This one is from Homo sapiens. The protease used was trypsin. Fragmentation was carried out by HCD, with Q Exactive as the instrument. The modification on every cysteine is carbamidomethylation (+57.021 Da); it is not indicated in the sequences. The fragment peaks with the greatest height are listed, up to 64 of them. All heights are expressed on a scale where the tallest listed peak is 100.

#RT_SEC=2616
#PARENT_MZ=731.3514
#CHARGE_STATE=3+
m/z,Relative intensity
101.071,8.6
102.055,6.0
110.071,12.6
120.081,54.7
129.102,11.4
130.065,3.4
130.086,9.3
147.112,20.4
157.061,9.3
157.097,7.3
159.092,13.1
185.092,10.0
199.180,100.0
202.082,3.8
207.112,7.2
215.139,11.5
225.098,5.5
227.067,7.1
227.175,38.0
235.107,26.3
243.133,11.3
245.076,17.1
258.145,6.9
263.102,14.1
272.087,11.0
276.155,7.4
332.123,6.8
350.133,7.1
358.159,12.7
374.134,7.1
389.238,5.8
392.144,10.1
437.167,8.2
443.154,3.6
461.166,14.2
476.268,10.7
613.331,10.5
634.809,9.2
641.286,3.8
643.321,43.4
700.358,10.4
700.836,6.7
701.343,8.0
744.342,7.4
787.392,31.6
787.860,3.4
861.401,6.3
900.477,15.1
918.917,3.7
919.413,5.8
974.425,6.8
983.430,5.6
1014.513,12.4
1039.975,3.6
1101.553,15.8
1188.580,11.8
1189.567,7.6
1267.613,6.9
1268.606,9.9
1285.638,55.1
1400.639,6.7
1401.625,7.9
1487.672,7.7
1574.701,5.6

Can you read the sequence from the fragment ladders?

For the precursor at m/z 731.3514 in charge state 3+, the neutral mass is 2191.032 Da.

y ladder, starting at 19.018 for water plus a proton, read from the C-terminus:
y1 147.112: +128.094 = K
y2 276.155: +129.043 = E
y3 389.238: +113.083 = L/I
y4 476.268: +87.030 = S
y5 613.331: +137.063 = H
y6 700.358: +87.027 = S
y7 787.392: +87.034 = S
y8 900.477: +113.085 = L/I
y9 1014.513: +114.036 = N
y10 1101.553: +87.040 = S
y11 1188.580: +87.027 = S
y12 1285.638: +97.058 = P
Interval from the last y ion to the full peptide (MH+): 906.40 = an unresolved gap

Result: <906.40>PSSNLSSHSLEK, incomplete where a mass is shown. Read L as L or I.

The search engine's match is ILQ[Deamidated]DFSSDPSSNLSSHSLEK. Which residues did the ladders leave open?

ILQ[Deamidated]DFSSD accounts for the 906.40 gap (calc. 906.397).
Calculated mass 2191.028 Da; observed 2191.032 Da.

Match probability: 95%
Peak annotations: y1 at 147.11, y2 at 276.16, y3 at 389.24, y4 at 476.27, y5 at 613.33, y6 at 700.36, y7 at 787.39, y8 at 900.48, y9 at 1014.51, y10 at 1101.55, y11 at 1188.58, y12 at 1285.64, y12++ at 643.32, y13 at 1400.64, y13++ at 700.84, y14 at 1487.67, y14++ at 744.34, y15 at 1574.70, y15++ at 787.86, y16++ at 861.40, y17++ at 918.92, y18++ at 983.43, y19++ at 1039.98, b2 at 227.18, y1-H2O at 129.10, y1-NH3 at 130.09, y2-H2O at 258.15, y12-H2O at 1267.61, y12-NH3 at 1268.61, y12-NH3++ at 634.81, y18-H2O++ at 974.43, a2 at 199.18, int. PS-CO at 157.10, int. PS at 185.09, int. SN at 202.08, int. FS-CO at 207.11, int. LQ[Deamidated]-CO at 215.14, int. SH at 225.10, int. FS at 235.11, int. LQ[Deamidated] at 243.13, int. Q[Deamidated]D at 245.08, int. DF at 263.10, int. DFS-H2O at 332.12, int. DFS at 350.13, int. LQ[Deamidated]D at 358.16, int. Q[Deamidated]DF at 392.14, int. DFSS at 437.17, E immonium at 102.06, H immonium at 110.07, F immonium at 120.08, y13++ isotope at 701.34, y17++ isotope at 919.41